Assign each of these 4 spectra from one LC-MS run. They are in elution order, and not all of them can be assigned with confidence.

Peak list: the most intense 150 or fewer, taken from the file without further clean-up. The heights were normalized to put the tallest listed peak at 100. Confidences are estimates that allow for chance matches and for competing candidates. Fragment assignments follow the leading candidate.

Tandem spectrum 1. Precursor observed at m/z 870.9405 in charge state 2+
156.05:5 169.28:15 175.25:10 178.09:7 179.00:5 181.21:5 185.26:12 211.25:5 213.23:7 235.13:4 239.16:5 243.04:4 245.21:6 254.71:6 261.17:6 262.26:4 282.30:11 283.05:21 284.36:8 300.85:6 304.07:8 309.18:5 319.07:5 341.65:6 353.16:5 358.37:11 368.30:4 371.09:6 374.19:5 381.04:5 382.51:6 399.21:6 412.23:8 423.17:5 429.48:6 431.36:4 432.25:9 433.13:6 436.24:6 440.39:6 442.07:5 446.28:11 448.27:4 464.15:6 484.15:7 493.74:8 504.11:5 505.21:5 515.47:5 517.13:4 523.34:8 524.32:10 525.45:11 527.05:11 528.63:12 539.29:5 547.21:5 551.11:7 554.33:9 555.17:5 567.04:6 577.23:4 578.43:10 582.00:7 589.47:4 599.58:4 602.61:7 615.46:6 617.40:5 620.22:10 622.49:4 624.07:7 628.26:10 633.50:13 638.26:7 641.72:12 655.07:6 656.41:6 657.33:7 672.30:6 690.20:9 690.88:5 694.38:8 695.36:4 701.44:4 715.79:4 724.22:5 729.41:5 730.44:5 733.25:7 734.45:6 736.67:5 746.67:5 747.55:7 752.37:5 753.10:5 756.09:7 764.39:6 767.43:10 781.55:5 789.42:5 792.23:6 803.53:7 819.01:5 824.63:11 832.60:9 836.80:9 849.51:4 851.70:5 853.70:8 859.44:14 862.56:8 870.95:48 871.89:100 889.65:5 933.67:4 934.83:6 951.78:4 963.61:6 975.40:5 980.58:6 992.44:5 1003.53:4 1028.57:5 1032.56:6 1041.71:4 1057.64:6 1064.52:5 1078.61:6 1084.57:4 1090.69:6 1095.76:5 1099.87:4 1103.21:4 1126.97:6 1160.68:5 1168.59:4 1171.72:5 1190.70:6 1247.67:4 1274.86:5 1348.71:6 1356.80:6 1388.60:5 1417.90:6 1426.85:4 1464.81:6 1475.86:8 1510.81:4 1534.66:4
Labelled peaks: b2+ (169.28) | y2+ (261.17) | b3+ (282.30) | b4+ (353.16) | y3+ (358.37) | b7-NH3+ (622.49) | y12++ (638.26) | y7+ (803.53) | y12+ (1274.86) | y13+ (1388.60)
Best candidate: APLANN(deam)GSVLEQSTPNK - very low

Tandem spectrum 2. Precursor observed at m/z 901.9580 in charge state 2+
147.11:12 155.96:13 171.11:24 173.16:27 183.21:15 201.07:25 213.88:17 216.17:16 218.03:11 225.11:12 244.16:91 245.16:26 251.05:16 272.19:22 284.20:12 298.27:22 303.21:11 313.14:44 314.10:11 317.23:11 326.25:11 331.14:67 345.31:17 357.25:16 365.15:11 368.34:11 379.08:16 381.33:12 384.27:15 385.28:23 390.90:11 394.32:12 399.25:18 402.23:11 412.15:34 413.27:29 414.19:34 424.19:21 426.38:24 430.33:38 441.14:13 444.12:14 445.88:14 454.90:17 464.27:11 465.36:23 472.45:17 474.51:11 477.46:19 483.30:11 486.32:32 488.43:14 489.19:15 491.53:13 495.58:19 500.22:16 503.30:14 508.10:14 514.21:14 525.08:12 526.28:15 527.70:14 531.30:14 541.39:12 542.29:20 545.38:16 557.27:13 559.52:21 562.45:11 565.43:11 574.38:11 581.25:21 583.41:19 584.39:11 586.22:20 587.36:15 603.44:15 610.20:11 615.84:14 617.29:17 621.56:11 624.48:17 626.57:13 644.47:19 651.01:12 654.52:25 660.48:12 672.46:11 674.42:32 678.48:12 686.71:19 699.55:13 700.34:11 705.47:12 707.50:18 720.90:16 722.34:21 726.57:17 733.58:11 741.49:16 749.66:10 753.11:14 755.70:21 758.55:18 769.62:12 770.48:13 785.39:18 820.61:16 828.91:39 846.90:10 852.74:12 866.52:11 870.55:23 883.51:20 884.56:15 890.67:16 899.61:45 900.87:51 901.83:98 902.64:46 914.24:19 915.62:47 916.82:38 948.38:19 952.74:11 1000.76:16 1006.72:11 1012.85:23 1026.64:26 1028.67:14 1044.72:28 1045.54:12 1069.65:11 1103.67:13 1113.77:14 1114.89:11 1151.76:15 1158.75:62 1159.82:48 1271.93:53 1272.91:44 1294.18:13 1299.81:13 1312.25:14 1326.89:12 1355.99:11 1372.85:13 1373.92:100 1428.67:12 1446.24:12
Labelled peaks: y2+ (244.16) | a4+ (303.21) | b4-H2O+ (313.14) | b4+ (331.14) | b5+ (430.33) | b6+ (531.30) | b7+ (644.47) | y6+ (699.55) | b8-NH3+ (741.49) | b8+ (758.55) | b9-NH3+ (870.55) | y8+ (915.62) | y9-H2O+ (1026.64) | y9+ (1044.72) | y9+ iso1 (1045.54) | b11+ (1103.67) | y10+ (1158.75) | y10+ iso1 (1159.82) | y11+ (1271.93) | y11+ iso1 (1272.91) | y12+ (1372.85)
Best candidate: GGDTVTLNETDLTQIPK picked at isotope +1 - low or GGDTVTLN(deam)ETDLTQIPK - very low or GGDTVTLNETDLTQ(deam)IPK - very low

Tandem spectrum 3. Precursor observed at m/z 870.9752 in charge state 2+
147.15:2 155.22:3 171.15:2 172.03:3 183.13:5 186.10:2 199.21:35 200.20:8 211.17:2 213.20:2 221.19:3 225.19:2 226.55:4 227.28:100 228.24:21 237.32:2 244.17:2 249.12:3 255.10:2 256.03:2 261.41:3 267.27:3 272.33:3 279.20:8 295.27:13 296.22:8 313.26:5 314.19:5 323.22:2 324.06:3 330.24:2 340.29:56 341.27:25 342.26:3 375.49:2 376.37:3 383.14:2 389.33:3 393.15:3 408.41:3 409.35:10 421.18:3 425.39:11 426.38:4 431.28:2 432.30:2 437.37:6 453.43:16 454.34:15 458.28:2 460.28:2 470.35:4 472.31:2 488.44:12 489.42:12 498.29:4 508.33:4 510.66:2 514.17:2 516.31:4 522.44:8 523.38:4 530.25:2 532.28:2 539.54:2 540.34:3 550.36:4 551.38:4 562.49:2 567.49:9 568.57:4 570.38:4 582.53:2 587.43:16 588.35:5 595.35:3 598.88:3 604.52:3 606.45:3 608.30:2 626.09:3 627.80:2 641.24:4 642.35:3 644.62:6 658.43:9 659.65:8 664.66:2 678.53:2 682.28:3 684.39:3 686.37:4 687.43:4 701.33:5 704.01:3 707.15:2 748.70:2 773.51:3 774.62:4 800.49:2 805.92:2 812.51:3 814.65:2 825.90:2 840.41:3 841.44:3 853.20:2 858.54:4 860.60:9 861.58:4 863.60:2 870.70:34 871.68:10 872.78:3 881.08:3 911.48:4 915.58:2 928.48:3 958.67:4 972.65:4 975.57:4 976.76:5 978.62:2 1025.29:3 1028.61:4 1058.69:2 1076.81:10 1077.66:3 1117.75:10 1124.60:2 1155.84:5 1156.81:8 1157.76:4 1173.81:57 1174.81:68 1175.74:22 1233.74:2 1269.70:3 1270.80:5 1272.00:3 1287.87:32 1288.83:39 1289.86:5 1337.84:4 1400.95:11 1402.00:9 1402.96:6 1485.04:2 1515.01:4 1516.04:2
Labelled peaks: y1+ (147.15) | a2+ (199.21) | b2+ (227.28) | b3+ (340.29) | a4+ (425.39) | b4+ (453.43) | y5-H2O+ (470.35) | y5+ (488.44) | b5-NH3+ (551.38) | y6+ (587.43) | y6+ iso1 (588.35) | y7+ (658.43) | y8+ (773.51) | y9+ (860.60) | y9+ iso1 (861.58) | b8-H2O+ (863.60) | y10+ (975.57) | y11-H2O+ (1058.69) | y11+ (1076.81) | y11+ iso1 (1077.66) | y12+ (1173.81) | y13-H2O+ (1270.80) | y13+ (1288.83) | y13+ iso1 (1289.86) | y15+ (1515.01) | y15+ iso1 (1516.04)
Best candidate: ILLIN(deam)PTDSDAVGNAVK - medium or ILLINPTDSDAVGN(deam)AVK - very low

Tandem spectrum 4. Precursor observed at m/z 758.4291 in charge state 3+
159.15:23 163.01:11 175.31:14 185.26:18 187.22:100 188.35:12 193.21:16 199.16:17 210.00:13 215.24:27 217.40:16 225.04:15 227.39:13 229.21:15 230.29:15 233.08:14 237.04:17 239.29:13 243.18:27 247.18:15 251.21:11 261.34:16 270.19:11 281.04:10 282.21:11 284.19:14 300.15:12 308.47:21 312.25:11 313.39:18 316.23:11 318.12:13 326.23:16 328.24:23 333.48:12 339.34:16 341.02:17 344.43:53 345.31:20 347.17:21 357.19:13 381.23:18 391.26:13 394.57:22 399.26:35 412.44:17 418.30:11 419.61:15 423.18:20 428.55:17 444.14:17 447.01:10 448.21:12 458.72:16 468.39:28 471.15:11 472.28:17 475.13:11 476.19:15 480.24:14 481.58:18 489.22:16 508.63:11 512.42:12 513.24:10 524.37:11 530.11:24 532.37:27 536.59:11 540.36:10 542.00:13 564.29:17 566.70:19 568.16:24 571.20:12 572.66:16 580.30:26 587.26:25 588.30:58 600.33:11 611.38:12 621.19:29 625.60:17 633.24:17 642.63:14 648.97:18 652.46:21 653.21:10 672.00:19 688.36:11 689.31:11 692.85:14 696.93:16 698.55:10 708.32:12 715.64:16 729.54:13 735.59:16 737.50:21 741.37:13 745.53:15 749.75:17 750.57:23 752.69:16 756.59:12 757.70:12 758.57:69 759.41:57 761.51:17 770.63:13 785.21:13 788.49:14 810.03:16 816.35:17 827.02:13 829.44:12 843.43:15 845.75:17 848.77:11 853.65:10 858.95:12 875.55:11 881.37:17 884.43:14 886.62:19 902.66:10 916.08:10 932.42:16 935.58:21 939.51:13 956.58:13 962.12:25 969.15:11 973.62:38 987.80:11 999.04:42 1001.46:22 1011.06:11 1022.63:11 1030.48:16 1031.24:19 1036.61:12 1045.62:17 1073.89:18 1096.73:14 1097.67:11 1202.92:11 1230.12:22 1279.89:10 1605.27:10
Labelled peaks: y1+ (175.31) | b3++ (185.26) | b2+ (270.19) | b4+ (468.39) | b13++ (715.64) | parent-H2O+++ (752.69) | b16++ (858.95) | b8+ (886.62) | b9+ (973.62) | y10+ (1030.48)
Best candidate: RLVVTGFISRNN(deam)AGETVLLGR - low or RLVVTGFISRN(deam)NAGETVLLGR - very low

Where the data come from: The enzyme used for digestion was trypsin. Ions fragmented via HCD. Fragment m/z values are accurate only to about 0.5.